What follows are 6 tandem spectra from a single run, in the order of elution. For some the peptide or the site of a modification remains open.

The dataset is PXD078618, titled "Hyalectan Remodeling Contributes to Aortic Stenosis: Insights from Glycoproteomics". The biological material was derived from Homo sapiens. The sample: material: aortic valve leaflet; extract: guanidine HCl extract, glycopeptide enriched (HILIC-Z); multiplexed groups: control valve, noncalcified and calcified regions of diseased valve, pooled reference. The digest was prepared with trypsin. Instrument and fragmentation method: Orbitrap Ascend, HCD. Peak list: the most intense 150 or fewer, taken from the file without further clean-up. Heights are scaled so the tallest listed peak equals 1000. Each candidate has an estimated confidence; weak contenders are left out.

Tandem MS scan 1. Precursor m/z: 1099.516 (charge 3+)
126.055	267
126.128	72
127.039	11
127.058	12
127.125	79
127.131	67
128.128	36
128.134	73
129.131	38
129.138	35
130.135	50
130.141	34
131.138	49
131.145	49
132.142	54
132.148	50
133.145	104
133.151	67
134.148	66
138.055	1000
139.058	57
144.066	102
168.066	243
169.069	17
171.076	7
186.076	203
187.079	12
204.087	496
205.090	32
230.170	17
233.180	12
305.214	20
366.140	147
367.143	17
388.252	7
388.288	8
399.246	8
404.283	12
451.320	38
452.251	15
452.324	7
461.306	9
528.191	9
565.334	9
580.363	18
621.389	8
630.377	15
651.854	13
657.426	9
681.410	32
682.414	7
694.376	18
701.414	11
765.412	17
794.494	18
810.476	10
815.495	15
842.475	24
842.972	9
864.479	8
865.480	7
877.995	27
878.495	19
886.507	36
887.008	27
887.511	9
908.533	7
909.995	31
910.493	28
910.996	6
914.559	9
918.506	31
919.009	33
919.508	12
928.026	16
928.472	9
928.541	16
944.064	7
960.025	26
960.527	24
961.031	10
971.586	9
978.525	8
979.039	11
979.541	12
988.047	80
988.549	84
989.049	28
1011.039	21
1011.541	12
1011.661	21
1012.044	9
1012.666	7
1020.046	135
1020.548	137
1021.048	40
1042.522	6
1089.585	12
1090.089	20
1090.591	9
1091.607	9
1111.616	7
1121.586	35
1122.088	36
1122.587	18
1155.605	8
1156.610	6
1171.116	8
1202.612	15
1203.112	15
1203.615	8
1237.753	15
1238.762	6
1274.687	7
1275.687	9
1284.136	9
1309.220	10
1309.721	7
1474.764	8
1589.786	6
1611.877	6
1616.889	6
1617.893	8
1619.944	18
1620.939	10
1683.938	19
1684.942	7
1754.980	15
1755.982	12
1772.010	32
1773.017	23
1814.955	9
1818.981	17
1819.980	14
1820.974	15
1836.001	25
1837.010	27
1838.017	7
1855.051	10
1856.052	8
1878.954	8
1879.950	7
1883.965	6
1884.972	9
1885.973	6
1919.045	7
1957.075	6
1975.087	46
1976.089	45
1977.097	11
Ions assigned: y1 451.320 | y2 580.363 | y3 681.410 | y4 794.494 | b1 452.251 | b3 694.376 | b4 765.412 | b3-CH4SO 630.377 | b4-CH4SO 701.414 | b5-CH4SO 864.479 | b6-CH4SO 978.525 | b7-CH4SO 1091.607 | HexNAc fragment 138.055 | HexNAc fragment 144.066 | HexNAc-2H2O 168.066 | HexNAc-H2O 186.076 | HexNAc 204.087 | HexHexNAc 366.140 | Y0 2+ 918.506 | Y1 2+ 1020.046 | Y2 2+ 1121.586 | Y3 2+ 1202.612 | Y0 1836.001 | intact tag 305.214 | tag reporter 126.128 | tag reporter 127.125 | tag reporter 127.131 | tag reporter 128.128 | tag reporter 128.134 | tag reporter 129.131 | tag reporter 129.138 | tag reporter 130.135 | tag reporter 130.141 | tag reporter 131.138 | tag reporter 131.145 | tag reporter 132.142 | tag reporter 132.148 | tag reporter 133.145 | tag reporter 133.151 | tag reporter 134.148 | HexNAc fragment 13C 139.058 | HexNAc-2H2O 13C 169.069 | HexNAc-H2O 13C 187.079 | HexNAc 13C 205.090 | HexHexNAc 13C 367.143 | y1 13C 452.324 | y3 13C 682.414 | b5-CH4SO 13C 865.480 | Y0 2+ 13C 919.009 | Y0 2+ 13C2 919.508 | Y1 2+ 13C 1020.548 | Y1 2+ 13C2 1021.048 | Y2 2+ 13C 1122.088 | Y2 2+ 13C2 1122.587 | Y3 2+ 13C 1203.112 | Y3 2+ 13C2 1203.615 | Y0 13C 1837.010 | Y0 13C2 1838.017
Shortlist:
1) (+304.21)-M(+15.99)LEAYN(+1460.53)LTEK(+304.21): fairly high, 90%
Order not fixed by the main ion series: L2-E3, Y5-N6

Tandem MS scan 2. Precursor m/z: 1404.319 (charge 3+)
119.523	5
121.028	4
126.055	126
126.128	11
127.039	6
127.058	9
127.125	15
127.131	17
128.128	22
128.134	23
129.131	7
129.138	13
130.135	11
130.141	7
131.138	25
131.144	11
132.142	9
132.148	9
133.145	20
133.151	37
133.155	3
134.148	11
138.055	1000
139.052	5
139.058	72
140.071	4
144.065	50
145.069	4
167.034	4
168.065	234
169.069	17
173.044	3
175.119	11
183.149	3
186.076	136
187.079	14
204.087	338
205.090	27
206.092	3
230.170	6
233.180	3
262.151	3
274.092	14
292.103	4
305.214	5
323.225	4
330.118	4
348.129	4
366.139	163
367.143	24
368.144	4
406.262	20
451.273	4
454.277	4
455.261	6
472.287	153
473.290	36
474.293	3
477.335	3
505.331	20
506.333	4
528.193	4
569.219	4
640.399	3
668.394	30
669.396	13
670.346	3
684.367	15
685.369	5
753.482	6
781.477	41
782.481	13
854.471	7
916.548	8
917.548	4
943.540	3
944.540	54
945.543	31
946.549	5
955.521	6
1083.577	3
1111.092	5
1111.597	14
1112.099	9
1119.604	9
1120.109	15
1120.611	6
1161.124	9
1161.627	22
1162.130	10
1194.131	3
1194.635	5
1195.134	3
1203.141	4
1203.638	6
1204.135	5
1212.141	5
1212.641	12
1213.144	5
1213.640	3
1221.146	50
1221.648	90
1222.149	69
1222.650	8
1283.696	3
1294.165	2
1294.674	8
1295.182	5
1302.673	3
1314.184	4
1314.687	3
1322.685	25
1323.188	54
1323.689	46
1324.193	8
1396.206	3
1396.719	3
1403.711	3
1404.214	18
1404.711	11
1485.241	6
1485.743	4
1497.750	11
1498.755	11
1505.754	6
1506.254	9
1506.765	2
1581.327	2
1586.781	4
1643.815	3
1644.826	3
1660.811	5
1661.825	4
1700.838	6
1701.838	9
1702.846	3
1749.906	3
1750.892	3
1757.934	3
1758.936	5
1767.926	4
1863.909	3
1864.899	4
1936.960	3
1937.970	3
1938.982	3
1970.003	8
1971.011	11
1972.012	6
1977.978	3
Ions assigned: y1 175.119 | y4 472.287 | y6 684.367 | b1 406.262 | b2 505.331 | b3 668.394 | b4 781.477 | b5 944.540 | y4-H2O 454.277 | a4 753.482 | a5 916.548 | HexNAc fragment 138.055 | HexNAc fragment 144.065 | HexNAc-2H2O 168.065 | HexNAc-H2O 186.076 | HexNAc 204.087 | HexHexNAc 366.139 | Y1 2+ 1221.146 | Y2 2+ 1322.685 | intact tag 305.214 | tag reporter 126.128 | tag reporter 127.125 | tag reporter 127.131 | tag reporter 128.128 | tag reporter 128.134 | tag reporter 129.131 | tag reporter 129.138 | tag reporter 130.135 | tag reporter 130.141 | tag reporter 131.138 | tag reporter 131.144 | tag reporter 132.142 | tag reporter 132.148 | tag reporter 133.145 | tag reporter 133.151 | tag reporter 133.155 | tag reporter 134.148 | HexNAc fragment 13C 139.058 | HexNAc fragment 13C 145.069 | HexNAc-2H2O 13C 169.069 | HexNAc-H2O 13C 187.079 | HexNAc 13C 205.090 | HexNAc 13C2 206.092 | HexHexNAc 13C 367.143 | HexHexNAc 13C2 368.144 | y4 13C 473.290 | y4 13C2 474.293 | b2 13C 506.333 | b3 13C 669.396 | y6 13C 685.369 | b4 13C 782.481 | a5 13C 917.548 | b5 13C 945.543 | b5 13C2 946.549 | Y1 2+ 13C 1221.648 | Y1 2+ 13C2 1222.149 | Y1 2+ 13C3 1222.650 | Y2 2+ 13C 1323.188 | Y2 2+ 13C2 1323.689 | Y2 2+ 13C3 1324.193
Shortlist:
1) (+304.21)-TVYLYPNQTGLPDPLSR carrying about 1972 Da of N-glycan of unsettled composition, taking the precursor as the M+1 isotope peak: fairly high, 90%

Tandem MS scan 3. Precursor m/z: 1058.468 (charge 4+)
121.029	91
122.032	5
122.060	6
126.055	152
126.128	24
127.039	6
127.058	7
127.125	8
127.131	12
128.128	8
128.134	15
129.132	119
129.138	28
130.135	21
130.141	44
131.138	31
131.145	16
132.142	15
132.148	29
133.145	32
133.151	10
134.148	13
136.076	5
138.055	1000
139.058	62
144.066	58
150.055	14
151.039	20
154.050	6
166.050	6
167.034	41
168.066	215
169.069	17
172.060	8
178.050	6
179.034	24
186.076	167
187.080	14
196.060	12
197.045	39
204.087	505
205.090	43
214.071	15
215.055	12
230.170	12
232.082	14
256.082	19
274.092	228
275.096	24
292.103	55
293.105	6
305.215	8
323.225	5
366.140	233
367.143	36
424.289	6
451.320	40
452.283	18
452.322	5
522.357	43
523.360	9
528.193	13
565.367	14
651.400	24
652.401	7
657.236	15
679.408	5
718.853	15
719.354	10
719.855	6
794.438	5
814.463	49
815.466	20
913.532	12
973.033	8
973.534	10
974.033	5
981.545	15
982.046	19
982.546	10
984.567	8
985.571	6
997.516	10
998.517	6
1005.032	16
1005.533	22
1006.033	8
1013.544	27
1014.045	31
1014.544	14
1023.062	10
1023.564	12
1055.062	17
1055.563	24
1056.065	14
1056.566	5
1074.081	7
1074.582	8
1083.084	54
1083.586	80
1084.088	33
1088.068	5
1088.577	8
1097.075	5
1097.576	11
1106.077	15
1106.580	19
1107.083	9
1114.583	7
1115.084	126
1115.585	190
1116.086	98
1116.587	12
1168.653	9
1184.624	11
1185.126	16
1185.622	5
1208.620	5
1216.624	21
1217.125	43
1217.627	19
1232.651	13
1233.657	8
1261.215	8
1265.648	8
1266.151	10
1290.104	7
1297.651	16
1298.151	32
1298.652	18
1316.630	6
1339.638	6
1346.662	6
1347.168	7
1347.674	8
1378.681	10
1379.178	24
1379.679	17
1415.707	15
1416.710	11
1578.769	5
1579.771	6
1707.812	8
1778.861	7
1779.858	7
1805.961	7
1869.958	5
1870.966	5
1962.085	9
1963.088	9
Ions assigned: y1 451.320 | y2 522.357 | y3 651.400 | y4 814.463 | y5 913.532 | y8 1232.651 | b1 452.283 | b2 565.367 | y8-CH4SO 1168.653 | HexNAc fragment 138.055 | HexNAc fragment 144.066 | HexNAc-2H2O 168.066 | HexNAc-H2O 186.076 | HexNAc 204.087 | NeuAc-H2O 274.092 | NeuAc 292.103 | HexHexNAc 366.140 | Hex2HexNAc 528.193 | HexHexNAcNeuAc 657.236 | Y0 2+ 1013.544 | Y1 2+ 1115.084 | Y2 2+ 1216.624 | Y3 2+ 1297.651 | intact tag 305.215 | tag reporter 126.128 | tag reporter 127.125 | tag reporter 127.131 | tag reporter 128.128 | tag reporter 128.134 | tag reporter 129.132 | tag reporter 129.138 | tag reporter 130.135 | tag reporter 130.141 | tag reporter 131.138 | tag reporter 131.145 | tag reporter 132.142 | tag reporter 132.148 | tag reporter 133.145 | tag reporter 133.151 | tag reporter 134.148 | HexNAc fragment 13C 139.058 | HexNAc-2H2O 13C 169.069 | HexNAc-H2O 13C 187.080 | HexNAc 13C 205.090 | NeuAc-H2O 13C 275.096 | NeuAc 13C 293.105 | HexHexNAc 13C 367.143 | y1 13C 452.322 | y2 13C 523.360 | y3 13C 652.401 | y4 13C 815.466 | Y0 2+ 13C 1014.045 | Y0 2+ 13C2 1014.544 | Y1 2+ 13C 1115.585 | Y1 2+ 13C2 1116.086 | Y1 2+ 13C3 1116.587 | Y2 2+ 13C 1217.125 | Y2 2+ 13C2 1217.627 | y8 13C 1233.657 | Y3 2+ 13C 1298.151 | Y3 2+ 13C2 1298.652
Shortlist:
1) (+304.21)-FLN(+2204.77)DTM(+15.99)AVYEAK(+304.21): fairly high, 90%
Order not fixed by the main ion series: N3-D4, T5-A7

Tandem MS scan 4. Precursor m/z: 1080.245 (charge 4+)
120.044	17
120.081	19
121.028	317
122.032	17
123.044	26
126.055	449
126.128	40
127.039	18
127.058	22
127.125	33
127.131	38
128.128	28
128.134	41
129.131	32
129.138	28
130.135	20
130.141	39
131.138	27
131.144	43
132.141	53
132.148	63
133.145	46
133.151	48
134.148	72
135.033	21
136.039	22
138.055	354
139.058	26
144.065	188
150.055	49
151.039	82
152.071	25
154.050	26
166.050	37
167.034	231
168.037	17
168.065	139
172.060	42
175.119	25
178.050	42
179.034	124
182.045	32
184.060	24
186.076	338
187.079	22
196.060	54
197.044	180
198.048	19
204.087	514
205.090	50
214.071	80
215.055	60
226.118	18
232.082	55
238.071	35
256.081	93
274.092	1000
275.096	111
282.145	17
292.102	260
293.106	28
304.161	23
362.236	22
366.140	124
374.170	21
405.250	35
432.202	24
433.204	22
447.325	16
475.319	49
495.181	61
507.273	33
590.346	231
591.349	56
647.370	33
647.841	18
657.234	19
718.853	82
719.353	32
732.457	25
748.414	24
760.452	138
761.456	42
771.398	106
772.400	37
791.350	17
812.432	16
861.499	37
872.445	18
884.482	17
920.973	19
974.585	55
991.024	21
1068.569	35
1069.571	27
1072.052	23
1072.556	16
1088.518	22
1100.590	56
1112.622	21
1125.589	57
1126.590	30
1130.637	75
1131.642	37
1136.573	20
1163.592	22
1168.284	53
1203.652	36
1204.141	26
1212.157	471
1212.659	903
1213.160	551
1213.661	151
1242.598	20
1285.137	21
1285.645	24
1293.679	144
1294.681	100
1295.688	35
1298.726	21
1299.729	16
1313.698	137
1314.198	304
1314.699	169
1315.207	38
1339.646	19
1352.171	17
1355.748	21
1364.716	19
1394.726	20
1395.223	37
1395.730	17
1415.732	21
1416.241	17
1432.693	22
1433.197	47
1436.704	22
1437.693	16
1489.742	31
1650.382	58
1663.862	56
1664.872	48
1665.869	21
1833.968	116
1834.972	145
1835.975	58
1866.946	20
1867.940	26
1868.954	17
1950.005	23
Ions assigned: y1 175.119 | y2 304.161 | y6 771.398 | y7 884.482 | y9 1068.569 | y10 1125.589 | y12 1293.679 | y13 1364.716 | y16 1663.862 | y18 1833.968 | b1 362.236 | b2 475.319 | b3 590.346 | b4 647.370 | b5 760.452 | b9 1130.637 | b11 1298.726 | b12 1355.748 | b9-H2O 1112.622 | a2 447.325 | a5 732.457 | HexNAc fragment 138.055 | HexNAc fragment 144.065 | HexNAc-2H2O 168.065 | HexNAc-H2O 186.076 | HexNAc 204.087 | NeuAc-H2O 274.092 | NeuAc 292.102 | HexHexNAc 366.140 | HexHexNAcNeuAc 657.234 | Y0 2+ 1212.157 | Y1 2+ 1313.698 | int PAG 226.118 | tag reporter 126.128 | tag reporter 127.125 | tag reporter 127.131 | tag reporter 128.128 | tag reporter 128.134 | tag reporter 129.131 | tag reporter 129.138 | tag reporter 130.135 | tag reporter 130.141 | tag reporter 131.138 | tag reporter 131.144 | tag reporter 132.141 | tag reporter 132.148 | tag reporter 133.145 | tag reporter 133.151 | tag reporter 134.148 | HexNAc fragment 13C 139.058 | HexNAc-H2O 13C 187.079 | HexNAc 13C 205.090 | NeuAc-H2O 13C 275.096 | NeuAc 13C 293.106 | b3 13C 591.349 | b5 13C 761.456 | y6 13C 772.400 | y9 13C 1069.571 | y10 13C 1126.590 | b9 13C 1131.642 | Y0 2+ 13C 1212.659 | Y0 2+ 13C2 1213.160 | Y0 2+ 13C3 1213.661 | y12 13C 1294.681 | y12 13C2 1295.688 | b11 13C 1299.729 | Y1 2+ 13C 1314.198 | Y1 2+ 13C2 1314.699 | Y1 2+ 13C3 1315.207 | y16 13C 1664.872 | y16 13C2 1665.869 | y18 13C 1834.972 | y18 13C2 1835.975
Shortlist:
1) (+304.21)-GLDGLPTTAPAGPSLPIQEER and O-linked sugar of composition HexNAc2Hex2NeuAc4 (+1894.646 Da), position not fixed by the fragments: fairly high, 90%

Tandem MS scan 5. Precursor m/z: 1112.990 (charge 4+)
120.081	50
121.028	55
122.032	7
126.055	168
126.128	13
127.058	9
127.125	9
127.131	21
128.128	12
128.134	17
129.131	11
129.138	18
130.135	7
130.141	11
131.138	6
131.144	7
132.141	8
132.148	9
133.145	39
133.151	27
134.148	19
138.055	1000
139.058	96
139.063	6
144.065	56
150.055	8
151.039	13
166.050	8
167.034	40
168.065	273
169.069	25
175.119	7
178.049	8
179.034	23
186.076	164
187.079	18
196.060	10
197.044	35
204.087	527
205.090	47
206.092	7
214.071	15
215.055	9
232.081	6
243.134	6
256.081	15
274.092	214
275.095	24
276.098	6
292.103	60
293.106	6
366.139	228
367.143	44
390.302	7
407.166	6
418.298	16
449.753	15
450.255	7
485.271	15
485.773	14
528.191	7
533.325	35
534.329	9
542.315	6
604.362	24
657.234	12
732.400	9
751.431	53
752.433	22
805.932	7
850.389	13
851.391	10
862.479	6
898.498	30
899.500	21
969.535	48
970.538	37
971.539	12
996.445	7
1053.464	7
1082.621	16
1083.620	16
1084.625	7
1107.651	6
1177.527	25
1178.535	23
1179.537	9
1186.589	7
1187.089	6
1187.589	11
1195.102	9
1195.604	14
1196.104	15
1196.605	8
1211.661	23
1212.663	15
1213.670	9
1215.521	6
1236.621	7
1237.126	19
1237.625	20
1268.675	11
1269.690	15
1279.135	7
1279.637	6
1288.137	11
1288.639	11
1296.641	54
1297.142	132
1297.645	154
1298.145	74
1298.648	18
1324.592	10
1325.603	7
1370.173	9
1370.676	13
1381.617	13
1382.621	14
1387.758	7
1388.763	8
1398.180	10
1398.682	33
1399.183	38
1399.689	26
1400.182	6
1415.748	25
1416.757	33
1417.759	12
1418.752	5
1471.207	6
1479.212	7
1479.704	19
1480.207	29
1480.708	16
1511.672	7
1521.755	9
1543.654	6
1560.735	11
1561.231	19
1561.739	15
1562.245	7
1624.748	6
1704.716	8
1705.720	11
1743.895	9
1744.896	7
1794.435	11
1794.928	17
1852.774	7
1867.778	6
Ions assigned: none made
Shortlist: unknown

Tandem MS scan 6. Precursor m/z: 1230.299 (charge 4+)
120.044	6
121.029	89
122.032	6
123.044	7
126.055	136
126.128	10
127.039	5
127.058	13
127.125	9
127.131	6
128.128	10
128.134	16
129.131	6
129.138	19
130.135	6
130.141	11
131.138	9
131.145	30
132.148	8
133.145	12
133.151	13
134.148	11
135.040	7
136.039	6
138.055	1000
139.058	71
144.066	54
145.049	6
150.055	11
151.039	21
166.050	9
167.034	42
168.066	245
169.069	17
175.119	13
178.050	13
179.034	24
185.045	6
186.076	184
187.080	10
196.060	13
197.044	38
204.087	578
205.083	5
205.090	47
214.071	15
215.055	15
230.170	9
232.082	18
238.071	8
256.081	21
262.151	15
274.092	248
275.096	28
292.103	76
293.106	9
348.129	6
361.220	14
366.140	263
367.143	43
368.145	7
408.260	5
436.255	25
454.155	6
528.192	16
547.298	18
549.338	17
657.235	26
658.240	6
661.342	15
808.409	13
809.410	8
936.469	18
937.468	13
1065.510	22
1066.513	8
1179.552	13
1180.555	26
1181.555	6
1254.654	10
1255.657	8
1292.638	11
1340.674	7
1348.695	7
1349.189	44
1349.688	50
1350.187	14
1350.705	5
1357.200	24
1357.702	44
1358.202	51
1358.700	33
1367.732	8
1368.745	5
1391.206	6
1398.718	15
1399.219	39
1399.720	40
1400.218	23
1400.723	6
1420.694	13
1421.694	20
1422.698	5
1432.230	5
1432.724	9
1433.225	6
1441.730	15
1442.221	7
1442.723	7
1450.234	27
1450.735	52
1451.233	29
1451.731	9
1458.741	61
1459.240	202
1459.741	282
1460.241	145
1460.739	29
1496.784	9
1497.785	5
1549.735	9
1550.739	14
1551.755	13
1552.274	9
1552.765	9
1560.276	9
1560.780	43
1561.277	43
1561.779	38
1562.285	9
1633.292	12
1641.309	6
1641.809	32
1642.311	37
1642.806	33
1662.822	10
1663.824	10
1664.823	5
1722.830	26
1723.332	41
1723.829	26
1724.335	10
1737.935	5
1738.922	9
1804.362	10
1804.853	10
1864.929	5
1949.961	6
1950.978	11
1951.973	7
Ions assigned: y1 175.119 | y2 262.151 | y3 361.220 | y4 547.298 | y5 661.342 | y6 808.409 | y7 936.469 | y8 1065.510 | y9 1179.552 | y10 1292.638 | y11 1420.694 | y13 1662.822 | b1 436.255 | b2 549.338 | HexNAc fragment 138.055 | HexNAc fragment 144.066 | HexNAc-2H2O 168.066 | HexNAc-H2O 186.076 | HexNAc 204.087 | NeuAc-H2O 274.092 | NeuAc 292.103 | HexHexNAc 366.140 | Hex2HexNAc 528.192 | HexHexNAcNeuAc 657.235 | Y0 2+ 1357.200 | Y1 2+ 1458.741 | tag reporter 126.128 | tag reporter 127.125 | tag reporter 127.131 | tag reporter 128.128 | tag reporter 128.134 | tag reporter 129.131 | tag reporter 129.138 | tag reporter 130.135 | tag reporter 130.141 | tag reporter 131.138 | tag reporter 131.145 | tag reporter 132.148 | tag reporter 133.145 | tag reporter 133.151 | tag reporter 134.148 | HexNAc fragment 13C 139.058 | HexNAc-2H2O 13C 169.069 | HexNAc-H2O 13C 187.080 | HexNAc 13C 205.090 | NeuAc-H2O 13C 275.096 | NeuAc 13C 293.106 | HexHexNAc 13C 367.143 | HexHexNAc 13C2 368.145 | HexHexNAcNeuAc 13C 658.240 | y6 13C 809.410 | y7 13C 937.468 | y8 13C 1066.513 | Y0 2+ 13C 1357.702 | Y0 2+ 13C2 1358.202 | Y0 2+ 13C3 1358.700 | y11 13C 1421.694 | y11 13C2 1422.698 | Y1 2+ 13C 1459.240 | Y1 2+ 13C2 1459.741 | Y1 2+ 13C3 1460.241 | y13 13C 1663.824 | y13 13C2 1664.823
Shortlist:
1) (+304.21)-MLN(+2204.77)TSSLLEQLNEQFNWVSR: fairly high, 90%
Order not fixed by the main ion series: N3-L7, L8-E9